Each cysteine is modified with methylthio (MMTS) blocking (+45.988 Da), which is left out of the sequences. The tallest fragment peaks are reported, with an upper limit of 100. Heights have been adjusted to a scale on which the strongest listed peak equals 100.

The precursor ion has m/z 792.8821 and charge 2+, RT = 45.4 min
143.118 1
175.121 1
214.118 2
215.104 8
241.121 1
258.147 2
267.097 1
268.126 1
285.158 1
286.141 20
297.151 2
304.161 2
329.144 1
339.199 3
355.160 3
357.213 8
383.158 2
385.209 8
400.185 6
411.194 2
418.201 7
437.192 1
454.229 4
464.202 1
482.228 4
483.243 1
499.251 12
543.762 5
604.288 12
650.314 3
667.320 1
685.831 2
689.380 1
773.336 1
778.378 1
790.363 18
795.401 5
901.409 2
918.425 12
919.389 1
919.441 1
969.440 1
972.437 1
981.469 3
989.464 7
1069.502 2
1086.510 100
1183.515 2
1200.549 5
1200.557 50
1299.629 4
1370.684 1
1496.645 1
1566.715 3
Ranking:
  VDAVNPAQWWNER 0.99
Theoretical neutral mass: 1583.7481 Da; Intensity explained: 91%; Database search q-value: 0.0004; Source protein: C2 domain-containing protein (Tb11.02.1630, Q386A0); Residues: 1003-1015; Taxon: Trypanosoma brucei; Precursor neutral mass: 1583.750 Da; Order not fixed by the main ion series: V1-D2
Ions assigned:
  175.121 y1
  214.118 int(VN)
  215.104 b2
  258.147 a3
  268.126 b3-H2O
  285.158 int(AVN)
  286.141 b3
  297.151 int(PAQ)
  304.161 y2
  357.213 a4
  385.209 b4
  400.185 int(DAVN)
  411.194 int(NPAQ)
  418.201 y3
  482.228 b5-NH3
  483.243 int(PAQW)
  499.251 b5
  543.762 y8^2+
  604.288 y4
  650.314 y10^2+
  685.831 y11^2+
  773.336 y5-NH3
  778.378 b8-NH3
  790.363 y5
  795.401 b8
  901.409 y6-NH3
  918.425 y6
  919.441 y6 iso1
  972.437 y7-NH3
  981.469 b9
  989.464 y7
  1069.502 y8-NH3
  1086.510 y8
  1183.515 y9-NH3
  1200.557 y9
  1299.629 y10
  1370.684 y11

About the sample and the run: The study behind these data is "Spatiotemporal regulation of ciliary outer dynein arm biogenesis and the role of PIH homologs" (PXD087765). Sample: Trypanosoma brucei. Sample conditions: genotype: PIH1D1 RNAi knockdown. Proteolysis: trypsin. The peptides were measured on TripleTOF 5600.